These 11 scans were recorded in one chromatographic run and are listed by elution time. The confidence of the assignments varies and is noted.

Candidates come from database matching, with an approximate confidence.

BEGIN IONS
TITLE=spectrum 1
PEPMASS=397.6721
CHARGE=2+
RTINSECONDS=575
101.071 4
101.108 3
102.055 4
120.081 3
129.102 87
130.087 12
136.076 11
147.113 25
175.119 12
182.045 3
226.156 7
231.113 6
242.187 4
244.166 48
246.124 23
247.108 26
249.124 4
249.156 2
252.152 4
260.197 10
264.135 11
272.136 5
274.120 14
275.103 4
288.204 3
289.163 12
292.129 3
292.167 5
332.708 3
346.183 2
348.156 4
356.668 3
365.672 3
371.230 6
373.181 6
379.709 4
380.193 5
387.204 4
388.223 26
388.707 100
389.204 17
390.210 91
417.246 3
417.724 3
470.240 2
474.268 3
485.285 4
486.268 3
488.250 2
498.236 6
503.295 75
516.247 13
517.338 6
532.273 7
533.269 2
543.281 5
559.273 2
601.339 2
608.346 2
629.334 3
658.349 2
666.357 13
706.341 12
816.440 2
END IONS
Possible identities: no peptide assigned

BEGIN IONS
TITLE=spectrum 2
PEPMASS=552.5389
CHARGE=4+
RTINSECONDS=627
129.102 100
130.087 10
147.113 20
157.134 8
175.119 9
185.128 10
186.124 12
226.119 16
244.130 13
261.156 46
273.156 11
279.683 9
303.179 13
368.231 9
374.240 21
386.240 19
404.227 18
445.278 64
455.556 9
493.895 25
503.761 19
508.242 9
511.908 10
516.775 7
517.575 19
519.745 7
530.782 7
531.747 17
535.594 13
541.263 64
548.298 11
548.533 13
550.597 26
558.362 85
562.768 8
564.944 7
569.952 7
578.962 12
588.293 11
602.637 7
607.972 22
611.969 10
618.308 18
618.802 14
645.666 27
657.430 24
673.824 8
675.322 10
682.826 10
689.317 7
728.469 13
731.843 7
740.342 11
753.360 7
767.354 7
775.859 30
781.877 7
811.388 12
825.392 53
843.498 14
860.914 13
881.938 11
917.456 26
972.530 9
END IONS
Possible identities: {"TM(ox)ASSRASSLQVEGLLADINK": "75%"}
Peak annotations: y1-H2O (129.10), y2 (261.16), b18++ (917.46), y3 (374.24), y1 (147.11), b12++ (618.31), y8 (843.50), y2-NH3 (244.13), y1-NH3 (130.09), b13++ (682.83), y9 (972.53), b13-H2O++ (673.82)

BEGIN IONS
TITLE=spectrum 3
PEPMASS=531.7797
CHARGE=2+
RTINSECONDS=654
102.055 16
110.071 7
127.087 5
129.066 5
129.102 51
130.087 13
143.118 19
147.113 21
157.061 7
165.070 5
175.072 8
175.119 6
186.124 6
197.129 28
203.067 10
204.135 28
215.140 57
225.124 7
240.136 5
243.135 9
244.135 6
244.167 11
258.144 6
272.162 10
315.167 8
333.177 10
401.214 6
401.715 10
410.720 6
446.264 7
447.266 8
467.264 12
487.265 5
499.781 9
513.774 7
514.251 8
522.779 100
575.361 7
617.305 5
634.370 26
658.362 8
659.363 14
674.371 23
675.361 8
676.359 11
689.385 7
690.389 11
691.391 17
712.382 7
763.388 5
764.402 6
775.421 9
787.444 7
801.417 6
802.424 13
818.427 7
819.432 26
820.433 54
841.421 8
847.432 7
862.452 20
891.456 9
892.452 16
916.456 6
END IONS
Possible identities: unassigned

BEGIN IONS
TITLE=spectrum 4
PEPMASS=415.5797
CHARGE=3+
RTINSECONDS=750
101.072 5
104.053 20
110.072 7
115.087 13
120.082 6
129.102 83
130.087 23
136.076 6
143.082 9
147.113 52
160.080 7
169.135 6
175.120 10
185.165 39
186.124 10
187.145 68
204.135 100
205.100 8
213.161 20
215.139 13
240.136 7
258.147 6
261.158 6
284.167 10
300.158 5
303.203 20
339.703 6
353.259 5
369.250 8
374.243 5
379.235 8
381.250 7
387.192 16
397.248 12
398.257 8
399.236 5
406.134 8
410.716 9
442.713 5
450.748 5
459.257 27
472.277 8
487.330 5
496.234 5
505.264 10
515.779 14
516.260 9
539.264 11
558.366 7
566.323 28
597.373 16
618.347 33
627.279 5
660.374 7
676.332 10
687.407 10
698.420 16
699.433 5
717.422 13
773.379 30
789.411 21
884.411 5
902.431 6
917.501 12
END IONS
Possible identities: {"LTIKEDEIRK": "95%"}
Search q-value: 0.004 | Order not fixed by the main ion series: D6-R9
Peak annotations: y1-H2O (129.10), a2 (187.15), y1 (147.11), y9++ (566.32), y7++ (459.26), y1-NH3 (130.09), y6 (789.41), b2 (215.14), y7 (917.50), internal-TIKE (472.28), y5 (660.37), internal-EIR (399.24), y7-NH3++ (450.75)

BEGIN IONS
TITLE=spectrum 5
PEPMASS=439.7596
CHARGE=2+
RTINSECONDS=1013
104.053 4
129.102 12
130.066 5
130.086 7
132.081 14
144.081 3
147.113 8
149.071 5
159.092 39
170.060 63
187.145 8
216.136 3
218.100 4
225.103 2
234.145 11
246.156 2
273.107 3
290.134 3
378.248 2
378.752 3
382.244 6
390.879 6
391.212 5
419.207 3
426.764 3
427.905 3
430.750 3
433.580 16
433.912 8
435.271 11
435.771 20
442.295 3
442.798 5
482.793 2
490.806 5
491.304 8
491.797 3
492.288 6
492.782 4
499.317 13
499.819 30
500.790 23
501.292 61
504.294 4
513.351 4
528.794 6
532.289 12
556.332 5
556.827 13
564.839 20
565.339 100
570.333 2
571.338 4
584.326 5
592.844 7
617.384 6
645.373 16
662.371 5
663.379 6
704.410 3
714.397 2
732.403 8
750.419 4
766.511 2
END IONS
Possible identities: {"DRFILSK": "70%"}
Peak annotations: b5 (645.37), b4 (532.29), y1-H2O (129.10), y2 (234.15), y1 (147.11), b6 (732.40), y1-NH3 (130.09), y6++ (382.24), a3 (391.21), a4 (504.29), y2-H2O (216.14), b3 (419.21), a6 (704.41), p-H2O++ (430.75), b6-H2O (714.40)

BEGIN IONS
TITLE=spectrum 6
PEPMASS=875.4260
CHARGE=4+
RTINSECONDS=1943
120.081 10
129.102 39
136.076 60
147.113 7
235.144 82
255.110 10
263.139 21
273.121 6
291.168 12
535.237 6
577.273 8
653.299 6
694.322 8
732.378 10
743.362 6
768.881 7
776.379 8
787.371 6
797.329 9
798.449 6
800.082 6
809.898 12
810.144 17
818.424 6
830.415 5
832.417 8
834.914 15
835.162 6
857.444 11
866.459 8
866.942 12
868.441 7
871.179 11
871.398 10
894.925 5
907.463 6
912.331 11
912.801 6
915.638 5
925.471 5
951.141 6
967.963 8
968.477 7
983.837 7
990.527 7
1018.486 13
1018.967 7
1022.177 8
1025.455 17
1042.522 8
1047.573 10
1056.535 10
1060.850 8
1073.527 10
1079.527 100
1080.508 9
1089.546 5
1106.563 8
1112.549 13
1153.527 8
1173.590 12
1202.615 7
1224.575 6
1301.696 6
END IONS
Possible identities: unknown

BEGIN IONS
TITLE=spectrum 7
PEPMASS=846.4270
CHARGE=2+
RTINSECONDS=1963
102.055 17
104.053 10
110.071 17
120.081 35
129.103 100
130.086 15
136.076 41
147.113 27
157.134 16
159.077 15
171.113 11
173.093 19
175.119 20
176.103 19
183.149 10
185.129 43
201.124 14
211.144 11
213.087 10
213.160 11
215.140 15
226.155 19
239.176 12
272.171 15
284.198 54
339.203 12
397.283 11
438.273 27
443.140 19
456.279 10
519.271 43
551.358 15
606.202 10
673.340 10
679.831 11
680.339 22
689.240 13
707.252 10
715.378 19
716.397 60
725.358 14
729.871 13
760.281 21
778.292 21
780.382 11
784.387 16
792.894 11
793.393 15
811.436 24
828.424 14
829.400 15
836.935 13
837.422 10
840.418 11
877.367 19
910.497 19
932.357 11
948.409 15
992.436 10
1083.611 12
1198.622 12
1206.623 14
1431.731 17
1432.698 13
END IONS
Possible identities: no reliable match

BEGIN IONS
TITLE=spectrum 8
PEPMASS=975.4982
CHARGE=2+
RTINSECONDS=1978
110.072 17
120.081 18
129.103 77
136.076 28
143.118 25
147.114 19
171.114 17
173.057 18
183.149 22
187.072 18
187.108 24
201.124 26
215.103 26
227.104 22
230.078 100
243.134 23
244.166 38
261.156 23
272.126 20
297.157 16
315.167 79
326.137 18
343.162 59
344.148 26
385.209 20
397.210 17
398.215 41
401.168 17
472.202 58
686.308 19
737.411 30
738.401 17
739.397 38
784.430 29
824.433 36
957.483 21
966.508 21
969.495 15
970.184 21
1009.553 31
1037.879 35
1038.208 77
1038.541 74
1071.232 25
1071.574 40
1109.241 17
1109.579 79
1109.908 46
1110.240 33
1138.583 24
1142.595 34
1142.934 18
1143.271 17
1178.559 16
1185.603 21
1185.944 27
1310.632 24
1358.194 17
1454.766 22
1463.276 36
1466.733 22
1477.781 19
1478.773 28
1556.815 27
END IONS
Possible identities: {"VDVAVGVSYGENLDNALSK": "65%"}
Peak annotations: y1-H2O (129.10), immonium Y (136.08), b2 (215.10), y12 (1310.63), a2 (187.11), y14 (1466.73), p-H2O++ (966.51), b4 (385.21), y1 (147.11)
Likely interfering peptide: DGGIEVDVGEPIVVYRETIMGTSPEIEGKSPNKHNK (4+, m/z 974.50): b2 (173.06), b3 (230.08), y2 (261.16), b4 (343.16), y3 (398.22), y6 (737.41), y9 (1009.55), y13 (1477.78)

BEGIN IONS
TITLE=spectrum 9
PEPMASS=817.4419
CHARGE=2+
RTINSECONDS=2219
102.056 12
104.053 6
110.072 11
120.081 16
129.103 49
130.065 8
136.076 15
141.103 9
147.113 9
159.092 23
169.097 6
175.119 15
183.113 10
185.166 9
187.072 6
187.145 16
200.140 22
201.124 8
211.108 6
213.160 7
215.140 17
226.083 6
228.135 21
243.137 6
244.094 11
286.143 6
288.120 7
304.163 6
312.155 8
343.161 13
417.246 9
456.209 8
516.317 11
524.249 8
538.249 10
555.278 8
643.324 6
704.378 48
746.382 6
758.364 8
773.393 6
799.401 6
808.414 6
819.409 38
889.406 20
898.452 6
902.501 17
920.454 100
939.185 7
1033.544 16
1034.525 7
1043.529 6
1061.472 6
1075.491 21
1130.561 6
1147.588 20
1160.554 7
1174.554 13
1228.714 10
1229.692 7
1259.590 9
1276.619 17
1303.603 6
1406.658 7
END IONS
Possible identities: unknown
Some peaks fit a peptide that may have been co-isolated: ITDANKDMWVENITDGMVIER (3+, m/z 817.40): y1 (175.12), b2 (215.14), y2 (304.16), y3 (417.25), y4 (516.32), y6 (704.38), b7 (758.36), y7 (819.41), b8 (889.41), y8 (920.45), b9 (1075.49), b10 (1174.55), y11 (1276.62), b11 (1303.60)

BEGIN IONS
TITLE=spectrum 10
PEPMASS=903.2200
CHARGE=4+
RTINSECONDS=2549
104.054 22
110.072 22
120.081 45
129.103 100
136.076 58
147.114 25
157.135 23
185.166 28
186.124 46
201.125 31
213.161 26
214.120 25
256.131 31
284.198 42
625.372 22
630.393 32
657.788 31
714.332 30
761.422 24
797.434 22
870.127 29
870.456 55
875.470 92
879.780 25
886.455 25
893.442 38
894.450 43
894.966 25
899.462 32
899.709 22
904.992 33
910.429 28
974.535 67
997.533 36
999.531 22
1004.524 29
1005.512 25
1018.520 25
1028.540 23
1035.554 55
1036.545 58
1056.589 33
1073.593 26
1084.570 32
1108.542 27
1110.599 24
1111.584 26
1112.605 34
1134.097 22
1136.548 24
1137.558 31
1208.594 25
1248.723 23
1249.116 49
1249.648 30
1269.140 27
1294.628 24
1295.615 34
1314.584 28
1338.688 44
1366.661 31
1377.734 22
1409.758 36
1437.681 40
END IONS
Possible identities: {"YREFWQMGSELIGSKKPIADAEVVNMAIEGLK": "90%"}
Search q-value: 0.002 | Order not fixed by the main ion series: Y1-F4, W5-Q6, M7-E10, G13-A19, D20-E22, A27-L31
Peak annotations: y1-H2O (129.10), y8 (875.47), y9 (974.54), immonium Y (136.08), y20++ (1035.55), immonium F (120.08), internal-LIG (284.20), y10-NH3 (1056.59), y6 (630.39), b10++ (657.79), b11++ (714.33), b10 (1314.58), b6 (910.43), b22++ (1269.14), b19++ (1111.58), y10 (1073.59), y1 (147.11), y28+++ (1005.51), y7 (761.42), immonium M (104.05)

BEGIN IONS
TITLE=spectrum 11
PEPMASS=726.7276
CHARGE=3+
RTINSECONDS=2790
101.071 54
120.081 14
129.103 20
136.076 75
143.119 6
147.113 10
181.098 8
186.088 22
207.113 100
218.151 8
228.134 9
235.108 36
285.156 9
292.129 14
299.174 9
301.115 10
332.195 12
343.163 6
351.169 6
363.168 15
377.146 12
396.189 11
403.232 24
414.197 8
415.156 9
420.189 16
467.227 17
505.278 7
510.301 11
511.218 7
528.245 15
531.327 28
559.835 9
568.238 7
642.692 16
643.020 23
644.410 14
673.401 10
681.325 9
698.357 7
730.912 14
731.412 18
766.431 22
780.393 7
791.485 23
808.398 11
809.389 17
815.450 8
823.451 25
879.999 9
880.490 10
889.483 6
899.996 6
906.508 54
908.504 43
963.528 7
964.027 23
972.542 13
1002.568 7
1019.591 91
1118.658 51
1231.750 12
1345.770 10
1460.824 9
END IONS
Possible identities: no peptide assigned

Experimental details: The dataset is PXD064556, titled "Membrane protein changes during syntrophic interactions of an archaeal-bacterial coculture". Organisms in this study: Nitratidesulfovibrio vulgaris str. Hildenborough and Methanococcus maripaludis S2. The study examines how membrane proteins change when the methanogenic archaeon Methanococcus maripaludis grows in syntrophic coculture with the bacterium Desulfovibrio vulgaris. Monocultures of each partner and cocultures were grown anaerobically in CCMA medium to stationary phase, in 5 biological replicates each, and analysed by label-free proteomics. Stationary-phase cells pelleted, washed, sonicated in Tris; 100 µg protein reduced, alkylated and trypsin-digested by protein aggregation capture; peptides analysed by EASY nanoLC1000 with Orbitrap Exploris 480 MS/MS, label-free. Recorded for this sample: treatment: monoculture; material: whole cells; medium: CCMA medium, anaerobic, 37 °C; time: stationary phase. Digestion of the proteins employed trypsin. Spectra were recorded on Orbitrap Exploris 480 using HCD fragmentation.